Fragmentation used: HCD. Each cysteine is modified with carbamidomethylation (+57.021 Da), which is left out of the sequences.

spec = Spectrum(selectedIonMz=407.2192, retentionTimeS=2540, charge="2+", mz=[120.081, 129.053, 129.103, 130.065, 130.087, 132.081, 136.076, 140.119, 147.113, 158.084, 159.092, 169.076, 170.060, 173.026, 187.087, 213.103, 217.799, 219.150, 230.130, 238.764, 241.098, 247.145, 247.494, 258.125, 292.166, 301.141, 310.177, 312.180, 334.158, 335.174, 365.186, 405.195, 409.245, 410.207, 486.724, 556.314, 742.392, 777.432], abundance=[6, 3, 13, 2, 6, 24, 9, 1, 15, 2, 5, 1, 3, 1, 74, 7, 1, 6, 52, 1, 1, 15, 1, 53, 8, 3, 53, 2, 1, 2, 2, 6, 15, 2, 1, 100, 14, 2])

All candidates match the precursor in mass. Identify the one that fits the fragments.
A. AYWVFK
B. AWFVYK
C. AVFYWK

Final answer: B, AWFVYK. Compare the matched b and y ions: 2 for A, 7 for B and 2 for C.

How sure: very strong
Identified fragments: immonium F (120.081); y1-H2O+ (129.103); y1-NH3+ (130.087); immonium Y (136.076); y1+ (147.113); immonium W (159.092); FV-CO internal (219.150); a2+ (230.130); FV internal (247.145); b2+ (258.125); y2-H2O+ (292.166); y2+ (310.177); WF internal (334.158); b3+ (405.195); y3+ (409.245); FVY internal (410.207); y4+ (556.314); y5+ (742.392)